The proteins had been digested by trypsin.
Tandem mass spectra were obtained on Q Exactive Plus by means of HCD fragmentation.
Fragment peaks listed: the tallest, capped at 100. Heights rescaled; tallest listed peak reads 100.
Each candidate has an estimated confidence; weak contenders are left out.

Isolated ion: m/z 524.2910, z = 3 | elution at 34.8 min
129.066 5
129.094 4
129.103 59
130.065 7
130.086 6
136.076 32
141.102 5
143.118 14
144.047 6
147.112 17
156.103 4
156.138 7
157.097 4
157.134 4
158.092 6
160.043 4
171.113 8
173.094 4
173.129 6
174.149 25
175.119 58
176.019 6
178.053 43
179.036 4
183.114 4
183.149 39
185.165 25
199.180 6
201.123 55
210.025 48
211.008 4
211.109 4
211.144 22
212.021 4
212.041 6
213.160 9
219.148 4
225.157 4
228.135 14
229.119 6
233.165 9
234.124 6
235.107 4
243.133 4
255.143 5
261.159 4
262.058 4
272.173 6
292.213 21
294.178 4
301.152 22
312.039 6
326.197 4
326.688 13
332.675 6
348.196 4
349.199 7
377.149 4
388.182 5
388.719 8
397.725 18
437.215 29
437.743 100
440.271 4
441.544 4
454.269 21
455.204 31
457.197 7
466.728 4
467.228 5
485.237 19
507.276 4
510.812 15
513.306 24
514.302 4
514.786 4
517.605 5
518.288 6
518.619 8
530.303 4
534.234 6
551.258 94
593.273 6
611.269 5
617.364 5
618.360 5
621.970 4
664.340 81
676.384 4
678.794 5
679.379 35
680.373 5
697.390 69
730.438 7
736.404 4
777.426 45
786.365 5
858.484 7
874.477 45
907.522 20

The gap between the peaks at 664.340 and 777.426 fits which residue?
Gap of 113.086 observed, consistent with residue mass 113.084 for leucine or isoleucine (L/I).

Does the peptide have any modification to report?
None to report.

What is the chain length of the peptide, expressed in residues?
Residue count: 14.

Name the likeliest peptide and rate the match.
VIKGDPSPLLNFDR [99%]

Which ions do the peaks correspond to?
  175.119 y1 +R
  437.215 y3 +FD
  551.258 y4 +N
  664.340 y5 +L
  332.675 y5(2+)
  777.426 y6 +L
  874.477 y7 +P
  437.743 y7(2+)
  736.404 y13(2+)
  213.160 b2 +VI
  513.306 b5 +KGD
  697.390 b7 +PS
  349.199 b7(2+)
  397.725 b8(2+) +P
  907.522 b9 +L
  454.269 b9(2+)
  510.812 b10(2+) +L
  158.092 y1-17
  534.234 y4-17
  679.379 b7-18
  388.719 b8-18(2+)
  185.165 a2
  518.288 prec-18(3+)
  518.619 prec-17(3+)
  183.149 internal PL-28
  211.144 internal PL
  228.135 internal LN
  301.152 internal KGD

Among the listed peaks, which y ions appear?
y1, y3, y4, y5, y6, y7 and y13.

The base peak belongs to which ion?
The annotation at m/z 437.743 is y7(2+), which stands for the last 7 residues (PLLNFDR), charge 2+.

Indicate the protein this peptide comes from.
Golgi to ER traffic protein 4 homolog (DDB_G0281815, Q54TH4), residues 202 to 215.